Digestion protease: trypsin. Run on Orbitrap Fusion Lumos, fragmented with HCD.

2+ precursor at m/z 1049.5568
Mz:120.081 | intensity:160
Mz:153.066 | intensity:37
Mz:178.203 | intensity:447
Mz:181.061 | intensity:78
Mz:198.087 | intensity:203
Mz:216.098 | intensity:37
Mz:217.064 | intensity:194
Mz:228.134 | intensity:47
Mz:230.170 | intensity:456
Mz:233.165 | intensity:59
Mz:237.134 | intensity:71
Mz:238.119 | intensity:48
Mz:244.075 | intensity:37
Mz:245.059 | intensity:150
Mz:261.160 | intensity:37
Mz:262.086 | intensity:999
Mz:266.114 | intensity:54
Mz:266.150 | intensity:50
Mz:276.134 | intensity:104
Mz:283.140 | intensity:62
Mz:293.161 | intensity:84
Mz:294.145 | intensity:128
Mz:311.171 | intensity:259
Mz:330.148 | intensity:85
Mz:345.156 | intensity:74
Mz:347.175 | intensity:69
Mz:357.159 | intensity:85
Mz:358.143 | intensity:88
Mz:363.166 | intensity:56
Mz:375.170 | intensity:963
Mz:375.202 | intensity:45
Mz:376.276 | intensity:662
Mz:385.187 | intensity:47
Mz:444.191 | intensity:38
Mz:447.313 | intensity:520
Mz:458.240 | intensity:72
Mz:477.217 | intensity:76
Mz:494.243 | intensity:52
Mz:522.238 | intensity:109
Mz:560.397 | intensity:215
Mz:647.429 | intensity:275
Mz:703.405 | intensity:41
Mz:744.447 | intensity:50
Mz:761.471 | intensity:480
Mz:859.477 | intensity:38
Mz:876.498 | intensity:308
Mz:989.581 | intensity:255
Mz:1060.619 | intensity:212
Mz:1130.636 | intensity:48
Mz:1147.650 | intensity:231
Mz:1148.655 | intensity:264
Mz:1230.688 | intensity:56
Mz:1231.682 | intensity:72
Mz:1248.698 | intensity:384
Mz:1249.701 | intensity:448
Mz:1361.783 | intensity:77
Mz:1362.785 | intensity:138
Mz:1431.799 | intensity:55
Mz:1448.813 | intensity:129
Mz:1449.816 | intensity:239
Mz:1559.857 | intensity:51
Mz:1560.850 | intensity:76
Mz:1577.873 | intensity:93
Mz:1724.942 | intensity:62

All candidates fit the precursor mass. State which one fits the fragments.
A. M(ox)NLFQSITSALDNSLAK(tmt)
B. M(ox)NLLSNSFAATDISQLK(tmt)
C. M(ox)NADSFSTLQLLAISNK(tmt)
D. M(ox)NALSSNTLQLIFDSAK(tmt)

It's A: M(ox)NLFQSITSALDNSLAK(tmt). Match counts for b and y ions: 15 for A, 3 for B, 3 for C and 3 for D.

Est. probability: 0.99
Matched peaks: y1 376.276; y2 447.313; y3 560.397; y4 647.429; y5 761.471; y6 876.498; y7 989.581; y8 1060.619; y9 1147.650; y10 1248.698; y11 1361.783; y12 1448.813; b2 262.086; b3 375.170; b4 522.238; y5-17 744.447; y6-17 859.477; y10-18 1230.688; y10-17 1231.682; y12-17 1431.799; y13-17 1559.857; b2-64 198.087; b2-18 244.075; b2-17 245.059; b3-64 311.171; b3-18 357.159; b3-17 358.143; b4-64 458.240; a3 347.175; a4 494.243; int. QS 216.098; int. NL 228.134; int. LF-28 233.165; int. LF 261.160; int. FQ 276.134; int. FQS-18 345.156; int. FQS 363.166; int. NLF 375.202; imm F 120.081; whole tag 230.170; y9 M+1 1148.655; y10 M+1 1249.701; y13-17 M+1 1560.850